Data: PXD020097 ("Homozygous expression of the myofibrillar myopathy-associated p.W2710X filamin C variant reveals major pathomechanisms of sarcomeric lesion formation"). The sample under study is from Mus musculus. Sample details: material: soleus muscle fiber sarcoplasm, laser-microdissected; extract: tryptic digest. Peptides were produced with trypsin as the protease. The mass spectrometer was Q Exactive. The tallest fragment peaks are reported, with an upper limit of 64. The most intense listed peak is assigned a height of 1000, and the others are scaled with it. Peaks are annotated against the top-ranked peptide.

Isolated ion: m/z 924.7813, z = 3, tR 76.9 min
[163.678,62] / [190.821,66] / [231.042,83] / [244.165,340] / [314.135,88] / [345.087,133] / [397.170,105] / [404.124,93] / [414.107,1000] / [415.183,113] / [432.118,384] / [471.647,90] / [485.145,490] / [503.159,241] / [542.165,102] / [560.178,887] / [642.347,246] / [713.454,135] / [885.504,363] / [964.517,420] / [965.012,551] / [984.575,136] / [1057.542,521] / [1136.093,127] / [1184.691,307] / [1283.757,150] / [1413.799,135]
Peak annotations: b2 (231.042) | y2 (244.165) | int. EPS (314.135) | b3 (345.087) | a4 (404.124) | b4-H2O (414.107) | int. PSET (415.183) | b4 (432.118) | b5-H2O (485.145) | b5 (503.159) | b6-H2O (542.165) | b6 (560.178) | y6 (713.454) | y8 (885.504) | y18^2+ (964.517) | y18^2+ M+1 (965.012) | y9 (984.575) | y20^2+ (1057.542) | y11 (1184.691) | y12 (1283.757)
Likeliest peptide: C[+39.9949]SNSAGVGEPSETTEVTVVGDKLDIPK, probability 70%